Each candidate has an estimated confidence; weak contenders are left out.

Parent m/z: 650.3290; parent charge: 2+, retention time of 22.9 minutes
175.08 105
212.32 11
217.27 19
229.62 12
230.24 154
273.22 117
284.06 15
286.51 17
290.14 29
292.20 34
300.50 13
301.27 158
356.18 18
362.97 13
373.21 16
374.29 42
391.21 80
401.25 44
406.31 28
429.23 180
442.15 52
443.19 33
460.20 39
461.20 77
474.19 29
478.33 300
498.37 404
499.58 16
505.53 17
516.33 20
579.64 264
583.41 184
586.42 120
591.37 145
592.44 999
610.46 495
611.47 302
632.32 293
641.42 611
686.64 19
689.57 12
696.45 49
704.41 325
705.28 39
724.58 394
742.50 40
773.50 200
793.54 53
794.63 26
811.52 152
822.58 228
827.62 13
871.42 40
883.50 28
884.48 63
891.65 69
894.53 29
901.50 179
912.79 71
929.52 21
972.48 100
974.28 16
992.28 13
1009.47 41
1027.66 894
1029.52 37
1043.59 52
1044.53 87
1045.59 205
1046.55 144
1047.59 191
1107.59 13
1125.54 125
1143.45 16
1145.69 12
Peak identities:
175.08: y1
290.14: y2
391.21: y3
478.33: y4
591.37: y5
704.41: y6
871.42: y7
301.27: b1
429.23: b2
822.58: b5
1125.54: b8
374.29: y3-NH3
460.20: y4-H2O
461.20: y4-NH3
773.50: y7-H3PO4
901.50: y8-H3PO4
498.37: b3-H3PO4
724.58: b5-H3PO4
811.52: b6-H3PO4
891.65: b6-H2O
912.79: b7-H3PO4
1027.66: b8-H3PO4
401.25: a2
273.22: a1 or y2-NH3
641.42: precursor-H2O^2+
705.28: y6 iso1
Best candidate: (+229.16)-AQS(+79.97)LLSTDR
Conf.: 0.99
Theoretical neutral mass: 1298.6434 Da
Source protein: 26S proteasome non-ATPase regulatory subunit 11 (PSMD11, O00231)
Location: 12-20
Species: Homo sapiens
Measured neutral mass: 1298.643 Da
Order not fixed by the main ion series: none

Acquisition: Biological source: Homo sapiens. The sample: strain: ALL-5 primary acute lymphoblastic leukemia cells; material: cells (G1 phase, elutriated); health: acute lymphoblastic leukemia; medium: Iscove's Modified Dulbecco's Medium with supplements; extract: phosphopeptide enriched (TiO2 and Fe-NTA). The peptides come from proteins digested with trypsin. Instrument = Orbitrap Fusion Lumos. Low-resolution MS/MS; allow 0.5 m/z on fragment masses.